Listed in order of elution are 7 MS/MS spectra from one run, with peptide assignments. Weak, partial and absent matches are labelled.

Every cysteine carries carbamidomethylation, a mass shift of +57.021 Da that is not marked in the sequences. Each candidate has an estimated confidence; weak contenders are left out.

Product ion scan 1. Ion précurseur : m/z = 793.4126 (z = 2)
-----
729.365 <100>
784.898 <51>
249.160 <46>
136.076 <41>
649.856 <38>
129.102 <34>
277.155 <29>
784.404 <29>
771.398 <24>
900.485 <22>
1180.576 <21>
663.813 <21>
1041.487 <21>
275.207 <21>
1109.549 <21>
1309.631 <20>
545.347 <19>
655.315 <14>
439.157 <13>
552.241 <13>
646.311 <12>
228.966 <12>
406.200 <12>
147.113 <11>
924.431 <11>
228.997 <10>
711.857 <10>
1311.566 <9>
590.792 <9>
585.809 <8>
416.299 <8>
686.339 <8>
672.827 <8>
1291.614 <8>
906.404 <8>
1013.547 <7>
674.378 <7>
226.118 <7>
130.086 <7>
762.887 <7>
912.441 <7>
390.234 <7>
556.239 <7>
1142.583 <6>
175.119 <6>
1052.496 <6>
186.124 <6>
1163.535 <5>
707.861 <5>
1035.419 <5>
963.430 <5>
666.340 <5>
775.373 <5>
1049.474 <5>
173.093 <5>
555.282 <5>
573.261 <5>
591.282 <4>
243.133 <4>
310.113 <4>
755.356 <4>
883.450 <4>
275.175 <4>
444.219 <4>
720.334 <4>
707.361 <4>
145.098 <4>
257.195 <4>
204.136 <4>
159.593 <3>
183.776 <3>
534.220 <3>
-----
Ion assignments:
129.10,y1-H2O
130.09,y1-NH3
145.10,a2
147.11,y1
173.09,b2
416.30,y3
444.22,b4
545.35,y4
556.24,b5-NH3
573.26,b5
649.86,y10²⁺
674.38,y5
686.34,b6
707.36,y11²⁺
707.86,y11²⁺ isotope
711.86,b12-NH3²⁺
784.40,prec-H2O²⁺
784.90,prec-NH3²⁺
883.45,y7-NH3
900.49,y7
912.44,b8
1013.55,y8
1041.49,b9
1142.58,y9
Peptide candidates:
1. TADREIPEEER[Methyl]VK: 65%
2. TADREIPEEE[Methyl]RVK: 10%
3. anything else: 25%

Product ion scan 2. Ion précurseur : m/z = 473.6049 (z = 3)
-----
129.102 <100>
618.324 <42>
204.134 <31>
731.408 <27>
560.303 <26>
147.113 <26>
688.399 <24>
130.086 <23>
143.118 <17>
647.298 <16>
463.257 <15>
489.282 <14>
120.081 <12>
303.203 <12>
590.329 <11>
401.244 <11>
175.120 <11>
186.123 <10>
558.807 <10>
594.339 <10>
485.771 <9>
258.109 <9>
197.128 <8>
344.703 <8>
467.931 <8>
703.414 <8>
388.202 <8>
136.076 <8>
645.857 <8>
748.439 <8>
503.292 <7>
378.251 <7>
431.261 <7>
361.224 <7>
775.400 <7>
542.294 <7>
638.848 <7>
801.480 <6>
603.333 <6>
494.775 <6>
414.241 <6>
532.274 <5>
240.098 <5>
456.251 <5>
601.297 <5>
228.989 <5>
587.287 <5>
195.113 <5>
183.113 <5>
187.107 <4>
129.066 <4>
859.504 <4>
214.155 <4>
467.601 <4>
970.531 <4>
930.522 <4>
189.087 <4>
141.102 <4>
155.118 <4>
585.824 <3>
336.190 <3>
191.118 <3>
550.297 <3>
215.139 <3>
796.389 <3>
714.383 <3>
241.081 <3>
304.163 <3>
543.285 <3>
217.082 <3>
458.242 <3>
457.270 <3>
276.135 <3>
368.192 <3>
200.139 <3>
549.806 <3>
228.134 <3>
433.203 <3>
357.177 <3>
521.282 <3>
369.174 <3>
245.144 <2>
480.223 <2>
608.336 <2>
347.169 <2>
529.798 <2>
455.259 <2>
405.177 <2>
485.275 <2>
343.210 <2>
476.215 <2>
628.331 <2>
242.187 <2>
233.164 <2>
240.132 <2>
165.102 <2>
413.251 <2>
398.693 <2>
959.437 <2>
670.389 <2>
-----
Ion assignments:
120.08,Imm-F
129.10,y1-H2O
130.09,y1-NH3
147.11,y1
186.12,y2-H2O
187.11,y2-NH3
197.13,b2-NH3
200.14,internal QV-CO
204.13,y2
214.16,b2
228.13,internal QV
240.10,internal QE-H2O
242.19,internal LK
245.14,b4²⁺
258.11,internal QE
276.14,internal FQ
303.20,y3
336.19,y6-NH3²⁺
343.21,b3-H2O
344.70,y6²⁺
347.17,internal AFQ
357.18,internal EQV
361.22,b3
401.24,y7²⁺
405.18,internal FQE
413.25,y4-H2O
431.26,y4
467.60,prec-H2O³⁺
467.93,prec-NH3³⁺
476.22,internal AFQE
485.28,internal KEQV
485.77,b8-H2O²⁺
489.28,b4
494.78,b8²⁺
521.28,y9-NH3²⁺
529.80,y9²⁺
542.29,y5-H2O
549.81,b9-H2O²⁺
550.30,b9-NH3²⁺
558.81,b9²⁺
560.30,y5
590.33,a5
601.30,b5-NH3
603.33,y10²⁺
608.34,b10²⁺
618.32,b5
638.85,y11²⁺
670.39,y6-H2O
688.40,y6
703.41,a6
714.38,b6-NH3
731.41,b6
801.48,y7
859.50,b7
930.52,y8
970.53,b8-H2O
Peptide candidates:
1. K[Methyl]AFQELKEQVGK: 90%
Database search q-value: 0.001

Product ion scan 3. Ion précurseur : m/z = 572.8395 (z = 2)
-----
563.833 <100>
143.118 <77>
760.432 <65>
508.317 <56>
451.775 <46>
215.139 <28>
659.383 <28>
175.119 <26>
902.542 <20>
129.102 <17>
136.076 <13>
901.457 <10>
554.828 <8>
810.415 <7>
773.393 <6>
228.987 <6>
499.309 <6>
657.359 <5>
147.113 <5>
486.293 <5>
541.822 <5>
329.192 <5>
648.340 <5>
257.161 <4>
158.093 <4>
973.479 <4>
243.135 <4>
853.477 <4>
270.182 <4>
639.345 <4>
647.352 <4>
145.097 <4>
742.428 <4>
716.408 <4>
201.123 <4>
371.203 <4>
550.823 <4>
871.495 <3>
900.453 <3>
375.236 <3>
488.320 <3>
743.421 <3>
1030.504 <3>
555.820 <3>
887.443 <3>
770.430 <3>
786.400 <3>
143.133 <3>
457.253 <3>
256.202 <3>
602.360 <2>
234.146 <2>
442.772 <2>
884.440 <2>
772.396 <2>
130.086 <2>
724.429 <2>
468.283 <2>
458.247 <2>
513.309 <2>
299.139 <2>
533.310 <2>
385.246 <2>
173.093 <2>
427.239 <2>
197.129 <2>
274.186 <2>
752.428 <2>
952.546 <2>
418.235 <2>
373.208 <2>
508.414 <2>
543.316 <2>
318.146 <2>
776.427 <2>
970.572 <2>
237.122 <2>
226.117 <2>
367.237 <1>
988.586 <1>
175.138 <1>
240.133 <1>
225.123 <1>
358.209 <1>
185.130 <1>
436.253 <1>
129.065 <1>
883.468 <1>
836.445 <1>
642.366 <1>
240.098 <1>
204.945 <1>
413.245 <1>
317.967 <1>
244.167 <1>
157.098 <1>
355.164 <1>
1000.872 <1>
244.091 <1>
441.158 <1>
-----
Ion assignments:
158.09,y1-NH3
175.12,y1
201.12,internal TV
215.14,a2
225.12,b2-H2O
243.14,b2
244.17,internal K[Methyl]T
256.20,internal LK[Methyl]
257.16,y2-NH3
274.19,y2
358.21,y3-NH3
367.24,b3-H2O
375.24,y3
385.25,b3
427.24,b8-H2O²⁺
436.25,b8²⁺
442.77,y8-H2O²⁺
451.78,y8²⁺
468.28,b4-H2O
486.29,b4
488.32,y4
499.31,y9-H2O²⁺
508.32,y9²⁺
543.32,b5
563.83,prec-H2O²⁺
602.36,y5
639.35,b6-H2O
642.37,y6-NH3
657.36,b6
659.38,y6
742.43,y7-H2O
752.43,b7-H2O
760.43,y7
770.43,b7
853.48,b8-H2O
871.50,b8
902.54,y8
952.55,b9-H2O
970.57,b9
Peptide candidates:
1. ELK[Methyl]TGNLTVR: 90%
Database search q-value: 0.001

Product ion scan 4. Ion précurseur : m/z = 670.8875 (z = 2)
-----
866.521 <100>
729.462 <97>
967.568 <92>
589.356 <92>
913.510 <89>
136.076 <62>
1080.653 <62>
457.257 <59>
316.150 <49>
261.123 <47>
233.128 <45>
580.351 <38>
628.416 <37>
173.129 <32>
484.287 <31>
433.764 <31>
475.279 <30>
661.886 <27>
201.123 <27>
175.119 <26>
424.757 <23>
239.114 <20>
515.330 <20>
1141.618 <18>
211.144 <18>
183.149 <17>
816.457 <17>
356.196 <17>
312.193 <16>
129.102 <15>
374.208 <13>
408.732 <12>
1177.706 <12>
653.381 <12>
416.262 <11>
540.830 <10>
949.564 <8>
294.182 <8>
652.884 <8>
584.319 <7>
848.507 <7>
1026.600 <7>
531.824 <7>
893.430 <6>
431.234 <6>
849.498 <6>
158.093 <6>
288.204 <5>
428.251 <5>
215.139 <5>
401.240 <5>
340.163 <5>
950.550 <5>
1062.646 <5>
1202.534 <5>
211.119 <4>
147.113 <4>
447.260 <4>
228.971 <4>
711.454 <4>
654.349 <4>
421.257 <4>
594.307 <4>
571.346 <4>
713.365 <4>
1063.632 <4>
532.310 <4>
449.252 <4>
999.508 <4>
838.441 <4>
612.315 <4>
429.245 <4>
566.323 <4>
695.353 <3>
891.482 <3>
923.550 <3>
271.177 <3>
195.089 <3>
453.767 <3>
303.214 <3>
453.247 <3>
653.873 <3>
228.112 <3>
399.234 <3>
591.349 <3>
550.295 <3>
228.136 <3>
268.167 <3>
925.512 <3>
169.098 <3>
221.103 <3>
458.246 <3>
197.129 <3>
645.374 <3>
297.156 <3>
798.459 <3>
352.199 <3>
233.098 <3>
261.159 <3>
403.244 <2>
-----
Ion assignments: none made
Peptide candidates: unassigned

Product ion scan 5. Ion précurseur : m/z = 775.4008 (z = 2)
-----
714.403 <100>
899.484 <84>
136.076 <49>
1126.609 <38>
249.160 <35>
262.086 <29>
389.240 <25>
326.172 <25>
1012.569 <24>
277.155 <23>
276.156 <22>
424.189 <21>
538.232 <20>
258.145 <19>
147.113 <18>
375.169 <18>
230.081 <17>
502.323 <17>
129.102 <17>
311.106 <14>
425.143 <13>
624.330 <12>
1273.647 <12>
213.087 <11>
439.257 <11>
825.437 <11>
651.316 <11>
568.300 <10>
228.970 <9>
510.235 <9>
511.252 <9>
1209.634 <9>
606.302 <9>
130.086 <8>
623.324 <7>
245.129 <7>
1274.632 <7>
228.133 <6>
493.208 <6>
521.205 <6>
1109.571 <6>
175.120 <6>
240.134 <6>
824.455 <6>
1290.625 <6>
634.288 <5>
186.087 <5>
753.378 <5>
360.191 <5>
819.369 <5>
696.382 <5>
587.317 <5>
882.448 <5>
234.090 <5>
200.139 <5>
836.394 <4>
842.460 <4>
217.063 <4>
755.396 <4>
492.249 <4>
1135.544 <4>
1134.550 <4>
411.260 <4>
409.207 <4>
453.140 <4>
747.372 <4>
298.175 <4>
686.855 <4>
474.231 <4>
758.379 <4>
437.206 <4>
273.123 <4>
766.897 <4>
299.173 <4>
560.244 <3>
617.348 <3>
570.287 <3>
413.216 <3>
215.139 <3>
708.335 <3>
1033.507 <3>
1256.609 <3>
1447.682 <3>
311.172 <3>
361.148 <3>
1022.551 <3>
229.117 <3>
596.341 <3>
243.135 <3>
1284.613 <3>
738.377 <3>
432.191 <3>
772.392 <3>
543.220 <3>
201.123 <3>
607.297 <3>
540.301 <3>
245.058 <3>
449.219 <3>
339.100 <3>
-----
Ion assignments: none made
Peptide candidates: no confident match

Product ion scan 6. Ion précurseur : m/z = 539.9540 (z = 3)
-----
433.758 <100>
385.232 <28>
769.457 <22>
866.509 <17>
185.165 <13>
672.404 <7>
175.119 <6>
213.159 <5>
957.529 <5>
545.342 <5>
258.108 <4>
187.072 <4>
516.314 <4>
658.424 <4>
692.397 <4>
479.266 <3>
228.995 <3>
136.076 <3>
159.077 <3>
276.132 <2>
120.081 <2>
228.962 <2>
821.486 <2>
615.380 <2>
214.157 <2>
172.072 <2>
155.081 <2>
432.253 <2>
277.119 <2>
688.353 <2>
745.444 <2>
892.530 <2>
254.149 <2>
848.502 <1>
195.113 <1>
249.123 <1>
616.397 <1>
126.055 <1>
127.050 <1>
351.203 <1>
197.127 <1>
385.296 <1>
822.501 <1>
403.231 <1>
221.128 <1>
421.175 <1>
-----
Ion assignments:
120.08,Imm-F
172.07,b2
479.27,y8²⁺
616.40,y5
745.44,y6
957.53,y8
Peptide candidates:
1. GNTFQIPDELVK[Methyl]DK: 20%
2. GNTFQIPDELVKD[Methyl]K: 15%
3. anything else: 65%

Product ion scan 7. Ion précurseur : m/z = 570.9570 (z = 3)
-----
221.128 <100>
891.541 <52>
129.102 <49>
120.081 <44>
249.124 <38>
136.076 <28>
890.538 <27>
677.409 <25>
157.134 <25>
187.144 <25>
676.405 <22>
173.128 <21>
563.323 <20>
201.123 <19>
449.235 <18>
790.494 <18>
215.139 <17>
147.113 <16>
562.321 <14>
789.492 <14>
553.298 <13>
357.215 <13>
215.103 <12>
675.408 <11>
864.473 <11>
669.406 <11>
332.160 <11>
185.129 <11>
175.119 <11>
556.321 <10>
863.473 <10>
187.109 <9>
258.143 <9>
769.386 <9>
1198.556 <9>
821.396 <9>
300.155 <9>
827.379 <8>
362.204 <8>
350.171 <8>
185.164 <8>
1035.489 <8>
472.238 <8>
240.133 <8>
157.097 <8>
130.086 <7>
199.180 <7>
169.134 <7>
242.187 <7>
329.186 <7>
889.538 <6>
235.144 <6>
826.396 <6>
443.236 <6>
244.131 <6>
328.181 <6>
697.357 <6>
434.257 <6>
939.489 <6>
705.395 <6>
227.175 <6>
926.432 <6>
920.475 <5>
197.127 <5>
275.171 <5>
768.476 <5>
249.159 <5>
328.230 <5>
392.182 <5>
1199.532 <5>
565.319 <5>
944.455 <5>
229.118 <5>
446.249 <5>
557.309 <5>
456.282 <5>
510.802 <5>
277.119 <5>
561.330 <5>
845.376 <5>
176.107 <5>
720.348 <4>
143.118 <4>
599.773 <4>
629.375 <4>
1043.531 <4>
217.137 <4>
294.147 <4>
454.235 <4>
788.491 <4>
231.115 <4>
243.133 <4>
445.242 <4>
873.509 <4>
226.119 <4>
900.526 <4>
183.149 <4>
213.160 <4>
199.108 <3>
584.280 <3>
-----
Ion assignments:
129.10,y1-H2O
130.09,y1-NH3
136.08,Imm-Y
147.11,y1
157.13,a2
185.13,b2
300.16,b3
434.26,y3
720.35,y6
821.40,y7
1035.49,y9
1198.56,y10
Peptide candidates:
1. ALDVIYDVTNGDMRK picked at isotope +1: 90%
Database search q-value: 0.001

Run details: The sample: organism: Metallosphaera javensis and Candidatus Micrarchaeota ARM-1; material: whole cells; treatment: co-culture with symbiont ARM-1. Digestion was done with trypsin. MS/MS on Orbitrap Exploris 480, fragmentation by HCD.